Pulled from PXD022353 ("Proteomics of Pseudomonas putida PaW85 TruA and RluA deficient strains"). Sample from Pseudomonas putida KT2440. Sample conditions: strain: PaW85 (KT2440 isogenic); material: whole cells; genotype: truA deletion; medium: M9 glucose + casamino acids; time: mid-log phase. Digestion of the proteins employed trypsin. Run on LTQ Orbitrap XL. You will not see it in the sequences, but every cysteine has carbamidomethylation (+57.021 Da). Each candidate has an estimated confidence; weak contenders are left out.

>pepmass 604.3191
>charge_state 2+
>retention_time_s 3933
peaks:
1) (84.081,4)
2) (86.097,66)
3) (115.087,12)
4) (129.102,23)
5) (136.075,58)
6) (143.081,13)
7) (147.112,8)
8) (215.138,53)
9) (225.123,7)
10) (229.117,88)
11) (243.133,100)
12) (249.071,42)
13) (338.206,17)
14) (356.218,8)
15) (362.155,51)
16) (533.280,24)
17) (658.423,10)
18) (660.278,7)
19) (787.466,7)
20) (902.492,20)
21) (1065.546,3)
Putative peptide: AAYDEAAKGLAK
Match probability: 0.90
Molecular formula: C53H86N14O18
Calculated mass: 1206.6245 Da
Mass error: -0.7 ppm
Cleavages seen: 5 of 11
Protein's organism: Pseudomonas putida
Neutral mass: 1206.624 Da
Order taken from the database: A6-A11
Peak annotations: 147.112 y1+ | 658.423 y7+ | 787.466 y8+ | 902.492 y9+ | 1065.546 y10+ | 533.280 y10++ | 143.081 b2+ | 129.102 y1-H2O+ | 115.087 a2+ | 84.081 immonium K-NH3 | 86.097 immonium L/I | 136.075 immonium Y